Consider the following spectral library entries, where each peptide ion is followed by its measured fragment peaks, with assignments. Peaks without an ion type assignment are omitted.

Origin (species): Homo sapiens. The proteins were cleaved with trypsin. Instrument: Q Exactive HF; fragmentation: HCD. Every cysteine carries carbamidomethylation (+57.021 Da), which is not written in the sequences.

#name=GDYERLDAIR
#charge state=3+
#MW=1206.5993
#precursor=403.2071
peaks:
mass: 518.282; rel_int: 100.0; ann: y8++
mass: 136.075; rel_int: 72.3; ann: immonium Y
mass: 436.751; rel_int: 68.4; ann: y7++
mass: 175.119; rel_int: 33.5; ann: y1
mass: 359.241; rel_int: 31.3; ann: y3
mass: 372.230; rel_int: 28.7; ann: y6++
mass: 145.060; rel_int: 22.1; ann: a2
mass: 173.055; rel_int: 19.9; ann: b2
mass: 427.746; rel_int: 15.5; ann: y7-H2O++
mass: 474.266; rel_int: 14.3; ann: y4
mass: 587.351; rel_int: 8.2; ann: y5
mass: 514.259; rel_int: 7.5; ann: int(ERLD)
mass: 158.092; rel_int: 6.9; ann: y1-NH3
mass: 288.202; rel_int: 6.4; ann: y2
mass: 566.789; rel_int: 6.0; ann: y9-H2O++
mass: 575.798; rel_int: 5.5; ann: y9++
mass: 265.118; rel_int: 5.3; ann: int(YE-CO)
mass: 726.424; rel_int: 5.1; ann: y6-NH3
mass: 855.476; rel_int: 5.1; ann: y7-NH3
mass: 509.770; rel_int: 4.5; ann: y8-NH3++
mass: 363.718; rel_int: 4.1; ann: y6-NH3++
mass: 112.087; rel_int: 3.8; ann: immonium R-NH3
mass: 449.214; rel_int: 3.6; ann: int(YER)
mass: 271.177; rel_int: 2.9; ann: y2-NH3
mass: 293.112; rel_int: 2.8; ann: int(YE)
mass: 385.220; rel_int: 2.7; ann: int(RLD)
mass: 621.268; rel_int: 2.5; ann: b5
mass: 456.254; rel_int: 2.4; ann: y4-H2O
mass: 397.206; rel_int: 2.2; ann: parent-H2O+++
mass: 345.857; rel_int: 2.1; ann: y8+++
mass: 185.129; rel_int: 1.5; ann: int(AI)
mass: 157.133; rel_int: 1.5; ann: int(AI-CO)
Conf.: confident, 99%